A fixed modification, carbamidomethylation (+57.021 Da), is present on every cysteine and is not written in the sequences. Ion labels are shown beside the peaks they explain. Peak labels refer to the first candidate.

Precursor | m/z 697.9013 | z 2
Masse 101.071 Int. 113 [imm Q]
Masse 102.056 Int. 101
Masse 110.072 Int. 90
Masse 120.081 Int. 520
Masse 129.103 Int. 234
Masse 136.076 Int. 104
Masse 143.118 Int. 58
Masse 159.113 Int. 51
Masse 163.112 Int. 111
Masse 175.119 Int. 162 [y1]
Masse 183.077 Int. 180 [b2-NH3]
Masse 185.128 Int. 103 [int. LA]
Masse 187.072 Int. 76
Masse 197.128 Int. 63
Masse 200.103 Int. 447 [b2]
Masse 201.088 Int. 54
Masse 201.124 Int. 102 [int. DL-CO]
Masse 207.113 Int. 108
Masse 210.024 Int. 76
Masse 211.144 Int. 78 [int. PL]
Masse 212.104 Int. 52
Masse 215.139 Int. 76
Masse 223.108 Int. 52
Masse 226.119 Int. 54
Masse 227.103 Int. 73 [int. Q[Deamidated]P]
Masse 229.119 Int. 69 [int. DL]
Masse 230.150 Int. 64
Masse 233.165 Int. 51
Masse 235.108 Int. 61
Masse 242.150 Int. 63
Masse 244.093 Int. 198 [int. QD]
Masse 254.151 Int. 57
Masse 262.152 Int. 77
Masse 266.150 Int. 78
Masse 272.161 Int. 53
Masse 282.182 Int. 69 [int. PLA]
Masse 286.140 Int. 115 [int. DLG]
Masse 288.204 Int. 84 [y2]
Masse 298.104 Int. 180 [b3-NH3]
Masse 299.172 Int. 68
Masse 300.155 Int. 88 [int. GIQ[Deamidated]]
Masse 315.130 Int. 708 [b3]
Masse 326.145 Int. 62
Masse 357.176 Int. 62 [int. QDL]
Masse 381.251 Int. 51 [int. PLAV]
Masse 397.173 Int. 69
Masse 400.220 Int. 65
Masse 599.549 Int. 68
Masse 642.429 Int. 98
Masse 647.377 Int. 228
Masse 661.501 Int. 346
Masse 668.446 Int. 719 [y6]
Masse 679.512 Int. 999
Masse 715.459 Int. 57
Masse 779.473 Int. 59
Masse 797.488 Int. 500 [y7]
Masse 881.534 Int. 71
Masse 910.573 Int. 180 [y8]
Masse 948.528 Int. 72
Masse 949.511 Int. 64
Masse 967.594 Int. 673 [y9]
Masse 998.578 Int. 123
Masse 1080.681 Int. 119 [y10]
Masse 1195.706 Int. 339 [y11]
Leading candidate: AQDLGIQ[Deamidated]PLAVIR
ID confidence: secure, 99%
Modified residues: deamidation on Q7; Molecular formula: C62H107N17O19; Error: -3.5 ppm; Share of listed intensity explained: 53%; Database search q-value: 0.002

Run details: Proteolysis: trypsin. Instrument: Q Exactive HF; fragmentation: HCD.